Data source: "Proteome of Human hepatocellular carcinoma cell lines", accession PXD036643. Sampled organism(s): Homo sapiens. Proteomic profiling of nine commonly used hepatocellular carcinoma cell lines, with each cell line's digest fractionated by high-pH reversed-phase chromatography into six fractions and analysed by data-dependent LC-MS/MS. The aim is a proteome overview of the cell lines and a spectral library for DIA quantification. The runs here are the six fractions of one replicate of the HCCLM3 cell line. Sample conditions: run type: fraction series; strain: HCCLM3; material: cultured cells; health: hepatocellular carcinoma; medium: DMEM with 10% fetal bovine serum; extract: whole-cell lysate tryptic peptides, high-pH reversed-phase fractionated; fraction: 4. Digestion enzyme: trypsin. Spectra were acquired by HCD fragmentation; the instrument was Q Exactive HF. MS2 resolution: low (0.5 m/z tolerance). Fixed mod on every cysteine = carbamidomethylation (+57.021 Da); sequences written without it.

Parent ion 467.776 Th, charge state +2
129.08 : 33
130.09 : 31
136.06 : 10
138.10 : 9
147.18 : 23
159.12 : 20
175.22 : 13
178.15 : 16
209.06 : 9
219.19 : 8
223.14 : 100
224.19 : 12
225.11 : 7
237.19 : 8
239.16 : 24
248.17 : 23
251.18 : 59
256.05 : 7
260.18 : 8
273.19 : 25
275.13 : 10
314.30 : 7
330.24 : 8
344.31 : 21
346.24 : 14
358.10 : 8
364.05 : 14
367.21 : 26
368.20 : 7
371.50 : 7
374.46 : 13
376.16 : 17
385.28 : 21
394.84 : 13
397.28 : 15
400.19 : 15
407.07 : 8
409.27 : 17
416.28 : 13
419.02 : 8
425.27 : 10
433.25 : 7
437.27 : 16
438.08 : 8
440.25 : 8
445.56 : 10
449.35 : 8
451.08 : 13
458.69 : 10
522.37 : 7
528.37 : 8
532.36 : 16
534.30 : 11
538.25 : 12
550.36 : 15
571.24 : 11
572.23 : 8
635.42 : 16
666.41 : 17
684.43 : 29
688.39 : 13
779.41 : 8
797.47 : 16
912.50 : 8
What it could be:
1) HILSVHTK (0.50)
2) HIISVHTK (0.50)
The sequence fits with Ile and with Leu.
Matched peaks for the leading candidate:
* 147.18 = y1
* 248.17 = y2
* 385.28 = y3
* 571.24 = y5
* 684.43 = y6
* 797.47 = y7
* 251.18 = b2
* 550.36 = b5
* 129.08 = y1-H2O
* 367.21 = y3-H2O
* 666.41 = y6-H2O
* 779.41 = y7-H2O
* 346.24 = b3-H2O
* 433.25 = b4-H2O
* 532.36 = b5-H2O
* 223.14 = a2
* 522.37 = a5
* 458.69 = parent-H2O(2+)